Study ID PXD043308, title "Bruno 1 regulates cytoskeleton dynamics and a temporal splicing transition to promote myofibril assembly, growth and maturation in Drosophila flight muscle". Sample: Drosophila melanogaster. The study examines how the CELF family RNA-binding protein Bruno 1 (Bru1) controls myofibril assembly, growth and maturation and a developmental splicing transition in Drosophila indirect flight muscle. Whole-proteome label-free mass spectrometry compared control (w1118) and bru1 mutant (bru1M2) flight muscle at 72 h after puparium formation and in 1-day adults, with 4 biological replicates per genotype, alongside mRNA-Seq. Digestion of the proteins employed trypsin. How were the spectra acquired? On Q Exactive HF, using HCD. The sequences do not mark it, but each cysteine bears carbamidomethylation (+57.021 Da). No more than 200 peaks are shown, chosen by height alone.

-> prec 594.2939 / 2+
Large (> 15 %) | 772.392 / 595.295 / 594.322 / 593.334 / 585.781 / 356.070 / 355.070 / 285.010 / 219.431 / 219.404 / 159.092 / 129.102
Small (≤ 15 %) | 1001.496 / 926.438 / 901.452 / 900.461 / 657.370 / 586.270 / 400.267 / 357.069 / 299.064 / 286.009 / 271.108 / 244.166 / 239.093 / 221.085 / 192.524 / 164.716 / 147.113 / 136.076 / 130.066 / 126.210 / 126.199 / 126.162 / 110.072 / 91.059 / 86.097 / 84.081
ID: WTQDQERPK
ID confidence: 99%
Other contenders: none close
Modifications: none; Precursor error: +0.1 ppm; Intensity explained: 27%; Bond coverage: 7 of 8; Measured neutral mass: 1186.573 Da
Fragment matches:
* 147.113 = y1
* 244.166 = y2
* 400.267 = y3
* 657.370 = y5
* 772.392 = y6
* 900.461 = y7
* 1001.496 = y8
* 129.102 = y1-H2O
* 585.781 = precursor-NH3++
* 84.081 = imm(K-NH3)
* 159.092 = imm(W)